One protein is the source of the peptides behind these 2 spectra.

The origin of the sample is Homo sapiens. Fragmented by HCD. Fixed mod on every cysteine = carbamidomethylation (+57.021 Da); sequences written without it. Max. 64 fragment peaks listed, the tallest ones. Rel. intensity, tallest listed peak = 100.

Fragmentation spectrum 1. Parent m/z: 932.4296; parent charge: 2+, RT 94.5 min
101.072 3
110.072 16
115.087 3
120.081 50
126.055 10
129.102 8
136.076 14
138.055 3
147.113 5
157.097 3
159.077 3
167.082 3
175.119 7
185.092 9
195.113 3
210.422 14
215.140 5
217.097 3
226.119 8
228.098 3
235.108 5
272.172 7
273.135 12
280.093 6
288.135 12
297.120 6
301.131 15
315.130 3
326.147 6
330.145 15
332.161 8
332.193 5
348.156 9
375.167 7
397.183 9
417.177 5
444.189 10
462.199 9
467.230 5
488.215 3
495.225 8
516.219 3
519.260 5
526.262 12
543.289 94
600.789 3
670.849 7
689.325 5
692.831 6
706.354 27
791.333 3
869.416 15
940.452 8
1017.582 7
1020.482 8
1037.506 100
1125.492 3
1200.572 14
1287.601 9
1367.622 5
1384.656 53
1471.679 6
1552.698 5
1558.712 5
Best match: GTFSSPSYPAYYPNNAK (very strong)
Ion assignments:
y1	147.113
y3	332.193
y5	543.289
y6	706.354
y7	869.416
y8	940.452
y9	1037.506
y9++	519.260
y10	1200.572
y10++	600.789
y11	1287.601
y12	1384.656
y12++	692.831
y13	1471.679
y14	1558.712
b2	159.077
y1-H2O	129.102
y5-NH3	526.262
y6-NH3	689.325
y9-NH3	1020.482
y12-NH3	1367.622
b3-H2O	288.135
b4-H2O	375.167
b5-H2O	462.199
int(SP-CO)	157.097
int(SP-H2O)	167.082
int(SP)	185.092
int(FS-H2O)	217.097
int(FS)	235.108
int(PNN)	326.147
int(PSY-H2O)	330.145
int(YPA)	332.161
int(PSY)	348.156
int(PNNA)	397.183
int(YPAY)	495.225
F immonium	120.081
Y immonium	136.076

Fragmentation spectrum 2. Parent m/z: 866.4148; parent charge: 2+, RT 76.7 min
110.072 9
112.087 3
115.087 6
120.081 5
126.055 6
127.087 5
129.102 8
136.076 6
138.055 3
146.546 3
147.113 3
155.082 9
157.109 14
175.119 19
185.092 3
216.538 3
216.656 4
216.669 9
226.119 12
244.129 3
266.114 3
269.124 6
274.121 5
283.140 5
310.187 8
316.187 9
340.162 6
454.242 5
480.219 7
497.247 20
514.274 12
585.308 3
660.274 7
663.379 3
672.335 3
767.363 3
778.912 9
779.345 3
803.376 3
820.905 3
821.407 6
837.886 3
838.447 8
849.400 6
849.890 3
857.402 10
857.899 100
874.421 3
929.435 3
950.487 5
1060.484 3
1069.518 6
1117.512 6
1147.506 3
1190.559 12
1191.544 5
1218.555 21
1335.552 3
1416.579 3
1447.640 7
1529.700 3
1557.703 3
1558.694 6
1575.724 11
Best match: RQLGCGWAMSAPGNAR (very strong)
Ion assignments:
y1	175.119
y5	514.274
y6	585.308
y8	803.376
y9	874.421
y11	1117.512
y14	1447.640
y15	1575.724
b6	672.335
b8	929.435
b9	1060.484
b10	1147.506
b11	1218.555
b15	1557.703
b15++	779.345
y1-H2O	157.109
y5-NH3	497.247
y15-NH3	1558.694
a11	1190.559
a15	1529.700
precursor-H2O++	857.402
precursor-NH3++	857.899
int(PG-CO)	127.087
int(PG)	155.082
int(APG)	226.119
int(PGN)	269.124
int(APGN)	340.162
R-NH3 immonium	112.087

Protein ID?
Scavenger receptor cysteine-rich domain-containing protein DMBT1 (DMBT1, Q9UGM3).